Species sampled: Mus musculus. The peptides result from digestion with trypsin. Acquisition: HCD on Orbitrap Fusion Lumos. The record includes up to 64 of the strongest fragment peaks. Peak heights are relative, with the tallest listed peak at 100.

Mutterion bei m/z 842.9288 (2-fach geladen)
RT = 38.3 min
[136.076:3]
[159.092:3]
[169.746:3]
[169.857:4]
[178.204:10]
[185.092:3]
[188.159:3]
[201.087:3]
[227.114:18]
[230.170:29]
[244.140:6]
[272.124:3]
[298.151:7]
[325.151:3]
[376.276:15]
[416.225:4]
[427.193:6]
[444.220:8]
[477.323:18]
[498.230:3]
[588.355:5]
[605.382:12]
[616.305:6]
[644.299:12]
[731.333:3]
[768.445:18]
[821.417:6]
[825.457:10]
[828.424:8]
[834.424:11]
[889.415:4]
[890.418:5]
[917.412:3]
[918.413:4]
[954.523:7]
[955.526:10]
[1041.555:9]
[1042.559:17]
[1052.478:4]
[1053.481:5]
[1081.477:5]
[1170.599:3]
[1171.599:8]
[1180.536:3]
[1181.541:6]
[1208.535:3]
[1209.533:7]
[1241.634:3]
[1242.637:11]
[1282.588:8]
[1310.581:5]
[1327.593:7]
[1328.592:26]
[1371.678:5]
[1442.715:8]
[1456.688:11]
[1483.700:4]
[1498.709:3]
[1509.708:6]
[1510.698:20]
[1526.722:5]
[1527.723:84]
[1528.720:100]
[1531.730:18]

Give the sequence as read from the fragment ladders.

A neutral mass of 1683.843 Da follows from the precursor at m/z 842.9288 with charge 2+.

Starting from water plus a proton (19.018), the y series reads from the C-terminus:
y1 376.276: +357.258 = K(+229.16)
y2 477.323: +101.047 = T
y3 605.382: +128.059 = Q
y4 768.445: +163.063 = Y
y5 954.523: +186.078 = W
y6 1041.555: +87.032 = S
y7 1170.599: +129.044 = E
y8 1241.634: +71.035 = A
Step from the last y ion to MH+: 443.22 = a gap that this step does not resolve

b series, N-terminal residue first, counted from a proton (1.007):
b2 244.140: +243.133 = a mass that would fit R + S
b4 444.220: +200.080 = a mass that would fit A + E
b6 644.299: +200.079 = a mass that would fit A + E
b7 731.333: +87.034 = S
b8 917.412: +186.079 = W
b10 1208.535: +291.123 = a mass that would fit Q + Y
Step from the last b ion to MH+ less water: 458.30 = a mass that would fit K(+229.16) + T

These singly charged ions give only part of the sequence: {243.133}{200.080}AESWYQTK(+229.16).

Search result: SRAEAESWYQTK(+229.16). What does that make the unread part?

SR weighs 243.133, for the gap of 243.133.
AE weighs 200.080, for the gap of 200.080.
The peptide's calculated mass is 1683.842 Da.

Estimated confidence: firm
Peak assignments:
immonium Y	136.08
immonium W	159.09
b2-NH3+	227.11
whole tag	230.17
b2+	244.14
internal AEA	272.12
b3-NH3+	298.15
y1+	376.28
a4+	416.23
b4-NH3+	427.19
b4+	444.22
y2+	477.32
b5-NH3+	498.23
y3-NH3+	588.36
y3+	605.38
a6+	616.31
b6+	644.30
b7+	731.33
y4+	768.45
a8+	889.42
b8+	917.41
y5+	954.52
y6+	1041.56
y7+	1170.60
a10+	1180.54
b10+	1208.54
y8+	1241.63